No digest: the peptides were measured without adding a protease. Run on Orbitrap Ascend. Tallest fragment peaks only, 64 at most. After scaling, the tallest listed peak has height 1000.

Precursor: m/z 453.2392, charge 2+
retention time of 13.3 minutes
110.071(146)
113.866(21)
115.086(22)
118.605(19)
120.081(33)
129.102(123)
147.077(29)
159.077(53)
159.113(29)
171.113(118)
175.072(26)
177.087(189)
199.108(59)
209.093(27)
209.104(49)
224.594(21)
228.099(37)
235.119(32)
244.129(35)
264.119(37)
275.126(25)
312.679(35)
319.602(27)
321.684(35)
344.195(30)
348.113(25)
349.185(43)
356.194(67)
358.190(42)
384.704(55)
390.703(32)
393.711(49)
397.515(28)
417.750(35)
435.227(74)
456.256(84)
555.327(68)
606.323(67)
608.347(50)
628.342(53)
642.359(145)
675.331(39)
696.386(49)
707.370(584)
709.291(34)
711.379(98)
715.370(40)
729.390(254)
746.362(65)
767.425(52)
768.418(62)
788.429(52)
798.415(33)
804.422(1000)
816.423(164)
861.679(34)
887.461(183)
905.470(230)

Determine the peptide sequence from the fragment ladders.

With m/z 453.2392 and charge 2+, the precursor has a neutral mass of 904.464 Da.

Reading the y ions from the C-terminus, with water plus a proton (19.018) as the start:
y2 177.087: +158.069 = a gap that fits A + S, or G + T (order open)
y3 264.119: +87.032 = S
y(n) 606.323: +342.204 = a stretch that the mass alone does not identify
y(n) 707.370: +101.047 = T
y(n) 804.422: +97.052 = P
End of the y ladder to MH+: 101.05 = T

The b series goes from the N-terminus, and its starting value is a proton (1.007):
b2 199.108: +198.101 = a gap that fits P + T (order open)
b4 456.256: +257.148 = a gap that fits E + K, or R + T (order open)
b5 555.327: +99.071 = V
b6 642.359: +87.032 = S
b7 729.390: +87.031 = S
b8 816.423: +87.033 = S
From the last b ion to the whole peptide (MH+, less water): 71.04 = A

Between the cleavages of b 456.256 and y 606.323, by the precursor mass: 156.10 = R

The peptide that matches is TPTRVSSSA, with a calculated mass of 904.461 Da.

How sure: 0.99
Fragment assignments: 177.087 [y2], 264.119 [y3], 606.323 [y6], 707.370 [y7], 804.422 [y8], 199.108 [b2], 456.256 [b4], 555.327 [b5], 642.359 [b6], 321.684 [b6²⁺], 729.390 [b7], 816.423 [b8], 159.077 [y2-H2O], 393.711 [y8-H2O²⁺], 312.679 [b6-H2O²⁺], 711.379 [b7-H2O], 356.194 [b7-H2O²⁺], 798.415 [b8-H2O], 171.113 [a2], 788.429 [a8], 905.470 [parent], 147.077 [internal SS-CO], 175.072 [internal SS], 628.342 [internal PTRVSS]